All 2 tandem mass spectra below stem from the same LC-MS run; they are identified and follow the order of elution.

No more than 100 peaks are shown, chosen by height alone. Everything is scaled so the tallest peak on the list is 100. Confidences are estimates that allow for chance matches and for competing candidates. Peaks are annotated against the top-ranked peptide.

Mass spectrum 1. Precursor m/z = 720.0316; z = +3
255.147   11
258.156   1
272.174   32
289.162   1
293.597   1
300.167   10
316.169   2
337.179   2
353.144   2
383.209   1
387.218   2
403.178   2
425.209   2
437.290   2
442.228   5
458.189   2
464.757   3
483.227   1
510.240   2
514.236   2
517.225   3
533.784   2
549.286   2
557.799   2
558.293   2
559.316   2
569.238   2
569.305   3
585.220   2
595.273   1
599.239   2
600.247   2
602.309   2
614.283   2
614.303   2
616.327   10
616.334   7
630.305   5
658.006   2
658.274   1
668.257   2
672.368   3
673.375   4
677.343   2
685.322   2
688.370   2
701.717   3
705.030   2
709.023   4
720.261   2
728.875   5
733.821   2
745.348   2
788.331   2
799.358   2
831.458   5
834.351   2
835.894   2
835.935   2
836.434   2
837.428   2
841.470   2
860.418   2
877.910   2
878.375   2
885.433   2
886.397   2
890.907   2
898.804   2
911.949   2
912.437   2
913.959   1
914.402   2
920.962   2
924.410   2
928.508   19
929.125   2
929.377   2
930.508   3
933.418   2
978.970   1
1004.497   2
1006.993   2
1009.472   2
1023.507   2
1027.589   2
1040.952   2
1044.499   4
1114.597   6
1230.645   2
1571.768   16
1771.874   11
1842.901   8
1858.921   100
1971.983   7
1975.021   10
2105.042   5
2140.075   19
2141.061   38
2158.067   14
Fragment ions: 616.327: y6, 831.458: y8 +SK, 928.508: y9 +P, 464.757: y9^2, 1114.597: y10 +W, 557.799: y10^2, 728.875: y13^2 +NID, 1571.768: y14 +D, 835.935: y15^2 +V, 1771.874: y16 +T, 1858.921: y17 +S, 1971.983: y18 +I, 658.006: y18^3, 300.167: b2 +WI, 1044.499: b9, 549.286: y10-17^2, 920.962: y17-18^2, 569.305: b5-18, 799.358: b7-17, 912.437: b8-17, 272.174: a2, 2158.067: p, 442.228: internal VDNI, 458.189: internal DNID, 836.434: y15^2 M+1
Plausible peptides:
1. WISTVDNIDWPSKPGLSDK [almost certain]

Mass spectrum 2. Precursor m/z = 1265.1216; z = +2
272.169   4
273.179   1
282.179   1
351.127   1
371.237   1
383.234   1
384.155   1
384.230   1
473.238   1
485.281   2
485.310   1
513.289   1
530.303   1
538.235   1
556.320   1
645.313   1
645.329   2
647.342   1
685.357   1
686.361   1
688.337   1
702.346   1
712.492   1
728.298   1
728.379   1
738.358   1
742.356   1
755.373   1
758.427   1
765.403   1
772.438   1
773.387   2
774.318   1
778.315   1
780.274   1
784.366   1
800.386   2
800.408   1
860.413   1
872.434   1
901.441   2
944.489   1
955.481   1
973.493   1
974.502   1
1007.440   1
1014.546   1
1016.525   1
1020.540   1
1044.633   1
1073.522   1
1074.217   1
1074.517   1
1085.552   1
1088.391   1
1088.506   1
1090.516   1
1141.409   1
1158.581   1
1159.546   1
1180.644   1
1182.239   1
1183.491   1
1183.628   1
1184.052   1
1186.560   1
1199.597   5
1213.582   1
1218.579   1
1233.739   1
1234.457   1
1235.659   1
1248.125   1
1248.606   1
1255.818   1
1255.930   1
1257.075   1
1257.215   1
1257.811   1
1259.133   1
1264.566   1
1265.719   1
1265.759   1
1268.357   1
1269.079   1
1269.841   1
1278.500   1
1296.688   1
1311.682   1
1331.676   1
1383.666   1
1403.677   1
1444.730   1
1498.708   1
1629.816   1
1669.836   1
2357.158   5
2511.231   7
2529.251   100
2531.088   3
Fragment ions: 272.169: y2 +PR, 371.237: y3 +V, 485.281: y4 +N, 556.320: y5 +A, 685.357: y6 +E, 800.386: y7 +D, 901.441: y8 +T, 1085.552: y10 +AL, 1199.597: y11 +N, 1669.836: y15, 2357.158: y22, 383.234: b4, 530.303: b5 +F, 645.329: b6 +D, 702.346: b7 +G, 773.387: b8 +A, 860.413: b9 +S, 973.493: b10 +L, 1088.506: b11 +D, 755.373: b8-18, 955.481: b10-18, 1498.708: b15-17, 2529.251: p, 974.502: b10 M+1
Plausible peptides:
1. ATPIFDGASLDEINALTDEANVPR [highly likely]

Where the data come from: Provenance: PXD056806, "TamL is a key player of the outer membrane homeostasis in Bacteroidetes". Origin (species): Flavobacterium johnsoniae. enzyme=trypsin. The mass spectrometer used for acquisition was timsTOF Pro.